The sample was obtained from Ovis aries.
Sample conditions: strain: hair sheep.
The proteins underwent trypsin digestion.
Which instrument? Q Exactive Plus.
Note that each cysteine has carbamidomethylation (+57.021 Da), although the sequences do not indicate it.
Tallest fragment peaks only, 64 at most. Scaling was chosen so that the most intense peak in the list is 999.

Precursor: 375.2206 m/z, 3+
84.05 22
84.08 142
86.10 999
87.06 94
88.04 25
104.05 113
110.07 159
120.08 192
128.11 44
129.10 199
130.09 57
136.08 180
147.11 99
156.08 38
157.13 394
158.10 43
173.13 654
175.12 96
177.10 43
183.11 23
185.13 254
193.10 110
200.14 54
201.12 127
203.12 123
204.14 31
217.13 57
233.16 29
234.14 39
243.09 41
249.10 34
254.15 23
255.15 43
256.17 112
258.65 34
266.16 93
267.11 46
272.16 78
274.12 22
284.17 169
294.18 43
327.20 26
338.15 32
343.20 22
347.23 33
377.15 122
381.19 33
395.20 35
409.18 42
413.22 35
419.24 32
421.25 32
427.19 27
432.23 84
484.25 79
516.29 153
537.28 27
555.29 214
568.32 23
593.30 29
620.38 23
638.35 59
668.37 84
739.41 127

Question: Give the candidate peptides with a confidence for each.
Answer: {"SLALAIAAEHK": "99%"}

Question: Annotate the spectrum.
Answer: 84.05 is Imm-E-H2O | 84.08 is Imm-K-NH3 | 86.10 is Imm-L/I | 110.07 is Imm-H | 129.10 is y(1)-H2O | 130.09 is y(1)-NH3 | 147.11 is y(1) | 157.13 is int(LA-CO) | 173.13 is a(2) | 183.11 is b(2)-H2O | 185.13 is int(LA) | 201.12 is b(2) | 249.10 is int(EH-H2O) | 254.15 is b(3)-H2O | 256.17 is int(ALA) | 266.16 is y(2)-H2O | 267.11 is int(EH) | 284.17 is y(2) | 327.20 is int(AIAA) | 338.15 is int(AEH) | 395.20 is y(3)-H2O | 409.18 is int(AAEH) | 413.22 is y(3) | 484.25 is y(4) | 537.28 is y(5)-H2O | 555.29 is y(5) | 668.37 is y(6) | 739.41 is y(7)